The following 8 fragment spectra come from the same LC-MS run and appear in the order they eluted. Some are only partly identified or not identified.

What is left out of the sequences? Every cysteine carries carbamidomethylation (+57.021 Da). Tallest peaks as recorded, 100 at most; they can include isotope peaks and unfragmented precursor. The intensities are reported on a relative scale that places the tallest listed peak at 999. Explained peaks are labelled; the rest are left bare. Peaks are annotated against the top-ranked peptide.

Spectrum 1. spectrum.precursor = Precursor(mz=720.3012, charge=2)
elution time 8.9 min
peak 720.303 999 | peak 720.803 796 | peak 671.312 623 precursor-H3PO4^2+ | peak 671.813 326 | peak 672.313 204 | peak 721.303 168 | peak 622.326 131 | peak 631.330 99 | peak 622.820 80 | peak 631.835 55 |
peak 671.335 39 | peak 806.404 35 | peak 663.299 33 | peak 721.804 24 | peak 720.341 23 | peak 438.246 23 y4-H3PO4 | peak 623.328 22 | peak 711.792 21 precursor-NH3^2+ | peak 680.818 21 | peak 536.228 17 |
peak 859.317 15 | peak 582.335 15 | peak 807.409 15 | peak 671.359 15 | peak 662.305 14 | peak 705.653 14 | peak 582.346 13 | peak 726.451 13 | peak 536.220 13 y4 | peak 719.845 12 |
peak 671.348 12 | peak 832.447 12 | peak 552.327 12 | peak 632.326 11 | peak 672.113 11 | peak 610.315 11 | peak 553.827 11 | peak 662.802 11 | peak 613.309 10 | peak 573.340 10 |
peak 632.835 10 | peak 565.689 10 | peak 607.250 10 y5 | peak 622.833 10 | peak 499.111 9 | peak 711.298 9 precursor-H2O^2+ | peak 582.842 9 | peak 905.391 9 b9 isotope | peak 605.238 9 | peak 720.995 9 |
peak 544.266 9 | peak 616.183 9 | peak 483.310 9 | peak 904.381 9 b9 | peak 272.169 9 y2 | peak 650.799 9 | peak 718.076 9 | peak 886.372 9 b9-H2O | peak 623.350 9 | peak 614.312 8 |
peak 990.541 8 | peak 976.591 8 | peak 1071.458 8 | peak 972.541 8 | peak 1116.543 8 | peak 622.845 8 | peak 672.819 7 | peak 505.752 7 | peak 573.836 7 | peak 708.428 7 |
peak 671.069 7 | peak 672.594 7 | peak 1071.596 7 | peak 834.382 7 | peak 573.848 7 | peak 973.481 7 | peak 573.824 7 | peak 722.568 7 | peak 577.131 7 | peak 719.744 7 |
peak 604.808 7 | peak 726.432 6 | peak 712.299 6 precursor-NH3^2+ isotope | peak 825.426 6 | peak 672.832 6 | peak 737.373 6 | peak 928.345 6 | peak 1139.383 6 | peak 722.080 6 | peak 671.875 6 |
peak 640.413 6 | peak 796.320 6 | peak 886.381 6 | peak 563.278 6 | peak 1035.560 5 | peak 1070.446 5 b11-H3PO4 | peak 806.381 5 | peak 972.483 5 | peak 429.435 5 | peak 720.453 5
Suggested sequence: [+42.0106]-MAEDVSSAAPS[+79.9663]PR (highly likely, 90%)
PTMs: acetylation on the N-terminus and phosphorylation on S11
Theoretical neutral mass: 1438.5800 Da
Mass error: +5.5 ppm
Backbone bonds with an ion: 3 of 12
Residues the ladder does not order: M1-A8, P10-S11, P12-R13

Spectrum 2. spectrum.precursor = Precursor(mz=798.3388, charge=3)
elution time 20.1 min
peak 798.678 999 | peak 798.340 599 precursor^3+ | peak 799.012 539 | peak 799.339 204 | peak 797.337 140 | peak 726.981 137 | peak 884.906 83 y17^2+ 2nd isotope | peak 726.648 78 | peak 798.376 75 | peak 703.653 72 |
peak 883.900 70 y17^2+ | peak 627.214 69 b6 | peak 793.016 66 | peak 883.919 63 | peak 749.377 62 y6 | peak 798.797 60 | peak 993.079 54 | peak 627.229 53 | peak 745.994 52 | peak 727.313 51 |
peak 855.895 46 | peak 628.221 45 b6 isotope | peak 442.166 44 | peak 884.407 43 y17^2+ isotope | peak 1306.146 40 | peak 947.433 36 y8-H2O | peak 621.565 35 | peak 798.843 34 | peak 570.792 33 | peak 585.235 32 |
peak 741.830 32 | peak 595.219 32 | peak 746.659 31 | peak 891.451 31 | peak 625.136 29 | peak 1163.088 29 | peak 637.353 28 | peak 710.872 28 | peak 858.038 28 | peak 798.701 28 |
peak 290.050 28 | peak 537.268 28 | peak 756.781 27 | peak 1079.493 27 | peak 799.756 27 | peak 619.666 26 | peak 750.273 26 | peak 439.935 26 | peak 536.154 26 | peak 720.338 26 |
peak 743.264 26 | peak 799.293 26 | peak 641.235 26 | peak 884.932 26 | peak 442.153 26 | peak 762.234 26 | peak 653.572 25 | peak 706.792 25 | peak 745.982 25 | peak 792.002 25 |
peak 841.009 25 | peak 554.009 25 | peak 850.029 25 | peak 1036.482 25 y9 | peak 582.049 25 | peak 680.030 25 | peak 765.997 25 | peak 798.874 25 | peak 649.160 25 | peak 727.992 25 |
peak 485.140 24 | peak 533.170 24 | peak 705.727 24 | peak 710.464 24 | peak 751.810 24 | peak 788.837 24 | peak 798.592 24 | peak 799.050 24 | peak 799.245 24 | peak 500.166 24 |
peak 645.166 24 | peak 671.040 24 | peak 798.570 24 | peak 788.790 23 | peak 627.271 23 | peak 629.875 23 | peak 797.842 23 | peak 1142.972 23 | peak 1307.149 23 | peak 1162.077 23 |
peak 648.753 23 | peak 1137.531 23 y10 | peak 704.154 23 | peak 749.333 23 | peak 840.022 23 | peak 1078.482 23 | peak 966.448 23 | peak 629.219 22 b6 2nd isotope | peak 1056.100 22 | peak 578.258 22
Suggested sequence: TGGPAY[+79.9663]GPSSDVSTASETESEKR (highly likely, 85%) / something unlisted (less likely, 15%)
PTMs: phosphorylation on Y6
Theoretical neutral mass: 2392.0068 Da
Mass error: -5.1 ppm
Backbone bonds with an ion: 4 of 22
Residues the ladder does not order: T1-Y6, G7-S13, A15-E17, T18-R23

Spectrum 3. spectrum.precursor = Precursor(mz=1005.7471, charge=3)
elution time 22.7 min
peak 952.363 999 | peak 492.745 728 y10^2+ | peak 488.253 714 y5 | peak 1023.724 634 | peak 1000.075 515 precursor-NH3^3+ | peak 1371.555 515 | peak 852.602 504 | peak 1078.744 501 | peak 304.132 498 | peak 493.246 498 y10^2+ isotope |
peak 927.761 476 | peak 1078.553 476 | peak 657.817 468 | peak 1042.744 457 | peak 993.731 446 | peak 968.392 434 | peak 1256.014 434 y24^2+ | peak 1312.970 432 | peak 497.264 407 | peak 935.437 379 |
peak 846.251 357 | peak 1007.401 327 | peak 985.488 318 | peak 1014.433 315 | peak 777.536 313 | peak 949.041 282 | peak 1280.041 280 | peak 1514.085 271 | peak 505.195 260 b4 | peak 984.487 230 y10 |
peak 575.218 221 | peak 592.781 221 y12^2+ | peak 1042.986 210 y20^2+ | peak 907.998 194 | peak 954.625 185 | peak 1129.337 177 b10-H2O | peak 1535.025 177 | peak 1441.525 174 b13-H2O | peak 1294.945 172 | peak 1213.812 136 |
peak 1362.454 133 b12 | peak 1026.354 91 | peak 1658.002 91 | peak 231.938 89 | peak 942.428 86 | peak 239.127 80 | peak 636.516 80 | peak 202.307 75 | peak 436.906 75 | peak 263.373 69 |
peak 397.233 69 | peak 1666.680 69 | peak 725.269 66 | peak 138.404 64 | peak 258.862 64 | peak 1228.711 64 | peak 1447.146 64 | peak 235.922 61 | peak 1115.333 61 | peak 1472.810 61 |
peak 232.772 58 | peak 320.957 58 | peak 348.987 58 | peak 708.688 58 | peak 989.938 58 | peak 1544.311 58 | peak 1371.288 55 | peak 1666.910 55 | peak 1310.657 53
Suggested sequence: [+42.0106]-MTTESGS[+79.9663]DSESKPDQEAEPQEAAGAQGR (less likely, 30%) / [+42.0106]-MTTES[+79.9663]GSDSESKPDQEAEPQEAAGAQGR (less likely, 20%) / something unlisted (about even, 50%)
Positional isomers that this scan does not fully resolve.

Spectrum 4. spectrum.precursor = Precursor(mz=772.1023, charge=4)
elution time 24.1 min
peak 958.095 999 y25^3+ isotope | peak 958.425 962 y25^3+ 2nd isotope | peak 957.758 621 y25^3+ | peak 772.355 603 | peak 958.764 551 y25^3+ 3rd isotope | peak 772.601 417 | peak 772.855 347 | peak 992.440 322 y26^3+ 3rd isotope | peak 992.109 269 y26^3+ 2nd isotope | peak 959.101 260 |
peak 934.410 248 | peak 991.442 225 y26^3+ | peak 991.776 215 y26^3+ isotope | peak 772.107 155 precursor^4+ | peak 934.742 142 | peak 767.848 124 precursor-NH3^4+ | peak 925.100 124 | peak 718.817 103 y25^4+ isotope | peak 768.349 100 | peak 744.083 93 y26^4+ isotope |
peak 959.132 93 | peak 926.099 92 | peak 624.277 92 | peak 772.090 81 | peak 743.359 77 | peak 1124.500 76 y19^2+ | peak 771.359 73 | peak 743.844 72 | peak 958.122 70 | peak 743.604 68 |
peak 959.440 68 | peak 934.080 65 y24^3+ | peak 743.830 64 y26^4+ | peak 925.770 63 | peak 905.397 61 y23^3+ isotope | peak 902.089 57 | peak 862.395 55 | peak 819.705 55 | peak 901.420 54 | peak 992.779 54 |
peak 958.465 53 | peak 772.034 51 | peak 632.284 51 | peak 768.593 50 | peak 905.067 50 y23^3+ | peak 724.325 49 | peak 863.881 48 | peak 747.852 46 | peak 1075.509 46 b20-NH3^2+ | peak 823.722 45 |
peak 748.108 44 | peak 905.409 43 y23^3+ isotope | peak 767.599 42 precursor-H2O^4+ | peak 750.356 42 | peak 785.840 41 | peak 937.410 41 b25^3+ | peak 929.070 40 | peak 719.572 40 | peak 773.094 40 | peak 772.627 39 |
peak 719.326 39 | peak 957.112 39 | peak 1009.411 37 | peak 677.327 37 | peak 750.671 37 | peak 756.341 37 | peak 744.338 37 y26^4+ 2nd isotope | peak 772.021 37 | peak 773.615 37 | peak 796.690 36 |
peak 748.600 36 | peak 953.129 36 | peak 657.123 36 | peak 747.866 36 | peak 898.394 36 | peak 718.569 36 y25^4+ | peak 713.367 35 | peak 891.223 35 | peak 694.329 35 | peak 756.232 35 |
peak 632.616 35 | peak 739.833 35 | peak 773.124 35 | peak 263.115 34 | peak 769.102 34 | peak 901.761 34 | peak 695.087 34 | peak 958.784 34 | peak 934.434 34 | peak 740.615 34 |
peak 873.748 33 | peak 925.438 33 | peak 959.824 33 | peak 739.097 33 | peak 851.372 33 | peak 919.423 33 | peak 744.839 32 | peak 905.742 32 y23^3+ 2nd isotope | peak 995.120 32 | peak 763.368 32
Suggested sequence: LTASEQAHPQEPAESAHEPRLSAEY[+79.9663]EK (highly likely, 85%) / something unlisted (less likely, 15%)
PTMs: phosphorylation on Y25
Theoretical neutral mass: 3084.3826 Da
Mass error: -0.8 ppm
Backbone bonds with an ion: 6 of 26
Residues the ladder does not order: E5-H8, P9-Y25, E26-K27

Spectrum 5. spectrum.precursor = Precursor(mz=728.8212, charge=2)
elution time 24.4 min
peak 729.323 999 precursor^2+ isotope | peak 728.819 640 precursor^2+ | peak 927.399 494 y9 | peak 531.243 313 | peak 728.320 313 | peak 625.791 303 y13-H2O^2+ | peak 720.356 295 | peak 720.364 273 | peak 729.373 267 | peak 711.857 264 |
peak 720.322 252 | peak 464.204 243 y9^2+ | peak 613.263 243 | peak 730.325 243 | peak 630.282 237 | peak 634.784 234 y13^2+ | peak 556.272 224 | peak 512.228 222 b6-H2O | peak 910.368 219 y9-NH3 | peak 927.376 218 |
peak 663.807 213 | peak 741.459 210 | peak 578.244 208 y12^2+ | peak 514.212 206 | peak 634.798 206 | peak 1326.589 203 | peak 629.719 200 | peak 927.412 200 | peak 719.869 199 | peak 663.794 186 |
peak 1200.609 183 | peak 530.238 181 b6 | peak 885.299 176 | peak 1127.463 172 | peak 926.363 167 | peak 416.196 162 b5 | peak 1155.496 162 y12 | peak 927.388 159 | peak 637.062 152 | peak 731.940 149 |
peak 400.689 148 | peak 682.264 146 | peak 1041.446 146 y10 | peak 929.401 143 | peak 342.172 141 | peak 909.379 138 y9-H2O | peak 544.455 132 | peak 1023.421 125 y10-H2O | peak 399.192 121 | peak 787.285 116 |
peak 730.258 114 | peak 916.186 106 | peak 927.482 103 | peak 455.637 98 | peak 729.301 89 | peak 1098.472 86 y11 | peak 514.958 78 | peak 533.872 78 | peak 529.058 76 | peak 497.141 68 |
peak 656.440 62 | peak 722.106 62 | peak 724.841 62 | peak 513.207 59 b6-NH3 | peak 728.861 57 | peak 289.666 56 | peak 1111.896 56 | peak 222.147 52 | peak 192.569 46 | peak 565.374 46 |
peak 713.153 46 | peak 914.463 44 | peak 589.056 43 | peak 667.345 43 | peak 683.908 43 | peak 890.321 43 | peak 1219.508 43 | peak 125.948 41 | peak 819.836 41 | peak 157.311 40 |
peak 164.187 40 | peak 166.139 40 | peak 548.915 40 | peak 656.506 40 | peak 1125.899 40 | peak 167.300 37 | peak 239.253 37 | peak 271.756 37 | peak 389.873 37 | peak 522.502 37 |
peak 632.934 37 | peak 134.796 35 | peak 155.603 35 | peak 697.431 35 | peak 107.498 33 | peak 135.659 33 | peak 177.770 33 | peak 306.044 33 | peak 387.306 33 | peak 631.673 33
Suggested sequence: MGLGGNPY[+79.9663]GPAGTGK (highly likely, 90%)
PTMs: phosphorylation on Y8
Theoretical neutral mass: 1455.6218 Da
Mass error: +4.2 ppm
Backbone bonds with an ion: 5 of 14
Residues the ladder does not order: M1-G2, P7-K15

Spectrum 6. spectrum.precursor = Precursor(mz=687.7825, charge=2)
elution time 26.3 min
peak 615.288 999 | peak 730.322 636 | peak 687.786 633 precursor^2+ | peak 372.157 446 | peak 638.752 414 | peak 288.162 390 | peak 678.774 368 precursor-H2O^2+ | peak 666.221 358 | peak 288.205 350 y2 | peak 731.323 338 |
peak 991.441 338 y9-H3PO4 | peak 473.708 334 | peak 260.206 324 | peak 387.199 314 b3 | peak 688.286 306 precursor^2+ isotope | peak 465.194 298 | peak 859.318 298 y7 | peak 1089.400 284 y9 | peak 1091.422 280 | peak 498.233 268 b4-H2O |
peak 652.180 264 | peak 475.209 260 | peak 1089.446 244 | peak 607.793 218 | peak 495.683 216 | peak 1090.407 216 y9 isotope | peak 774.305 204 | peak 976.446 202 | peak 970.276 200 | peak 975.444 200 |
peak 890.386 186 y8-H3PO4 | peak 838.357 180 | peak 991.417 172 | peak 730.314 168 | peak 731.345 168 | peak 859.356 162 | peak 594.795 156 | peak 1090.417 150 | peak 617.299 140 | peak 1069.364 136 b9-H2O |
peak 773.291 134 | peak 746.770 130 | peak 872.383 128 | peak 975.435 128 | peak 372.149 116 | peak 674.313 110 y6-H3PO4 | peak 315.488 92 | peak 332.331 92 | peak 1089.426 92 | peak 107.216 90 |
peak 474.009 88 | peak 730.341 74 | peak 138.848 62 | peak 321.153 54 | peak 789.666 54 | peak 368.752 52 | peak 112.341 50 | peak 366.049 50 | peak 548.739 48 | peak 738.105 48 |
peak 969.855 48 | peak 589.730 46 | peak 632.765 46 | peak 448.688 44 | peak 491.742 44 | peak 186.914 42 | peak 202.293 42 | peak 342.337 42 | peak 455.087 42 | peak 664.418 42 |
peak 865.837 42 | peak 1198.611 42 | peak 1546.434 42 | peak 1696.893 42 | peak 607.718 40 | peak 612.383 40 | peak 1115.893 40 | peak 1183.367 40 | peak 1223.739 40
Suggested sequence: VWTESS[+79.9663]SDDLR (about even, 40%) / VWTESSS[+79.9663]DDLR (less likely, 30%) / VWTES[+79.9663]SSDDLR (less likely, 30%)
Positional isomers that this scan does not fully resolve.

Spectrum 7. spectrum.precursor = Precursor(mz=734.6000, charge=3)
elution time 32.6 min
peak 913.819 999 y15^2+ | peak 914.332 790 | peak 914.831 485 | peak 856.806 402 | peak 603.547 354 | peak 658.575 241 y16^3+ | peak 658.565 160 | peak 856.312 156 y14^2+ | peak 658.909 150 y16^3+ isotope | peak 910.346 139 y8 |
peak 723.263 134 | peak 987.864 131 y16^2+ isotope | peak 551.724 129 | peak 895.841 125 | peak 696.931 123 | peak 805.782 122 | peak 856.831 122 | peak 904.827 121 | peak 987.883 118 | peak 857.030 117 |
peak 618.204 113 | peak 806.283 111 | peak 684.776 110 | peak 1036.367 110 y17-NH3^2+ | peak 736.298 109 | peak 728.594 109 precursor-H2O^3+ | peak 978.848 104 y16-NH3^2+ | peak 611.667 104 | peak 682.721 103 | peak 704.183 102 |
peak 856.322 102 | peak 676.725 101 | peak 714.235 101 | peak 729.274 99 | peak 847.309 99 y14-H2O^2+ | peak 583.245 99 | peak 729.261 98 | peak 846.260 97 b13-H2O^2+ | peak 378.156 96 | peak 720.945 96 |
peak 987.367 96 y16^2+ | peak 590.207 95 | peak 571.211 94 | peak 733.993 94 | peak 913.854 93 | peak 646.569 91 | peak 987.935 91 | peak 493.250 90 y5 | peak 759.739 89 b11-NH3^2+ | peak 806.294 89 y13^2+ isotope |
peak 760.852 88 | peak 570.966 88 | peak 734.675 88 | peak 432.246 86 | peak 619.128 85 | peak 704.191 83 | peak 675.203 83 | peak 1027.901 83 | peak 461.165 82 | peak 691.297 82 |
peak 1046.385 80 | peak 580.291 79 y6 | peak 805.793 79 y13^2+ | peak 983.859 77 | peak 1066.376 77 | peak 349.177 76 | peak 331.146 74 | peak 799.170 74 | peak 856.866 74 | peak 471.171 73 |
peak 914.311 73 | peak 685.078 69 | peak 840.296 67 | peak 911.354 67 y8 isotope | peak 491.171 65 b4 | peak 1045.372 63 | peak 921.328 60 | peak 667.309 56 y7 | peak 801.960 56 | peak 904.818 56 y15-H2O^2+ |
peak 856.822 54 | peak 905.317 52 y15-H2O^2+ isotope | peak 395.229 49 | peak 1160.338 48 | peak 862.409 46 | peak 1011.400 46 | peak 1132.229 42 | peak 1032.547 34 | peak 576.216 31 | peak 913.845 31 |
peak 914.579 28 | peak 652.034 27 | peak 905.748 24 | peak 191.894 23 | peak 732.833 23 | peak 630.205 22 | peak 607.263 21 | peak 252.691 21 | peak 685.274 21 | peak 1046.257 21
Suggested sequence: [+42.0106]-ADFDTY[+79.9663]DDRAY[+79.9663]SSFGGGR (highly likely, 90%)
PTMs: acetylation on the N-terminus, phosphorylation on Y6 and phosphorylation on Y11
Theoretical neutral mass: 2200.7776 Da
Mass error: +0.2 ppm
Backbone bonds with an ion: 8 of 17
Residues the ladder does not order: A1-D2, Y6-A10, F14-R18

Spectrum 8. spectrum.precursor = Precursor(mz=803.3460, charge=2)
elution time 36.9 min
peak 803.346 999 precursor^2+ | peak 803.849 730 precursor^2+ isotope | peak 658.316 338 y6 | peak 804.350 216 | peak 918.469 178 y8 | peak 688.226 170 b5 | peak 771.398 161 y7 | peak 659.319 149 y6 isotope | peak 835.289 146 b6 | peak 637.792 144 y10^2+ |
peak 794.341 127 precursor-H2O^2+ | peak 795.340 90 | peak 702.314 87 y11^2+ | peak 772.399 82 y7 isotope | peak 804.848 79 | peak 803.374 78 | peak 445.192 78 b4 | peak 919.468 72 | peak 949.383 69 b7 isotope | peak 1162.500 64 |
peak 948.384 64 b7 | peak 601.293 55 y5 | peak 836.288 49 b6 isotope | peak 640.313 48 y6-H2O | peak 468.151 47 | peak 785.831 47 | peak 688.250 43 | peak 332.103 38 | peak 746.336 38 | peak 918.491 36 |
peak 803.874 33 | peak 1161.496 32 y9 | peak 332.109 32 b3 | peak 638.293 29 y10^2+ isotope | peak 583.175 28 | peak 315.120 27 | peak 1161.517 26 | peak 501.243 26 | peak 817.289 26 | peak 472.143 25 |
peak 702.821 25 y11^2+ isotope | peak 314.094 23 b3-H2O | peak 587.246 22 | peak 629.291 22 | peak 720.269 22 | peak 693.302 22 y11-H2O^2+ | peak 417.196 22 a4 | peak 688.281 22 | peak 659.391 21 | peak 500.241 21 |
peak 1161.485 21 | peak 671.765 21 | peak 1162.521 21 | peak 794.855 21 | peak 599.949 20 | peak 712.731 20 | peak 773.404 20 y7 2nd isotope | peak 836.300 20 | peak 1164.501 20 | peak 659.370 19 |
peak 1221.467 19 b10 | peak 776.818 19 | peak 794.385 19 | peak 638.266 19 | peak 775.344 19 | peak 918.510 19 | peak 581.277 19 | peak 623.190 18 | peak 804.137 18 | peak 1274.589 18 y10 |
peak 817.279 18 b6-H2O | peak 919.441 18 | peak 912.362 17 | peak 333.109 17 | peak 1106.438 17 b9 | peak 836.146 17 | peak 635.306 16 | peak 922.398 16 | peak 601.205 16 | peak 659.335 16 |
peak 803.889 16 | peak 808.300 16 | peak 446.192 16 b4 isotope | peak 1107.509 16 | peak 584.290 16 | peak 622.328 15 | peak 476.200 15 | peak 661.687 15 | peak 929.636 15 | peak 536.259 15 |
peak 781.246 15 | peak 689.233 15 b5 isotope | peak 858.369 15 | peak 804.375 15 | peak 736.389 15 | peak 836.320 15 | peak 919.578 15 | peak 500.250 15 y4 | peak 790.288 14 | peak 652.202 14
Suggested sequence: DSELY[+79.9663]FLGTDTHK (almost certain, 99%)
PTMs: phosphorylation on Y5
Theoretical neutral mass: 1604.6760 Da
Mass error: +0.9 ppm
Backbone bonds with an ion: 9 of 12
Residues the ladder does not order: D1-S2, T11-K13

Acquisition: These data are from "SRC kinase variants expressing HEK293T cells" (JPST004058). Origin (species): Homo sapiens. Experimental condition: strain: HEK293T; material: cell lysate; extract: TiO2 phosphopeptide enrichment. Cleavage enzyme: trypsin.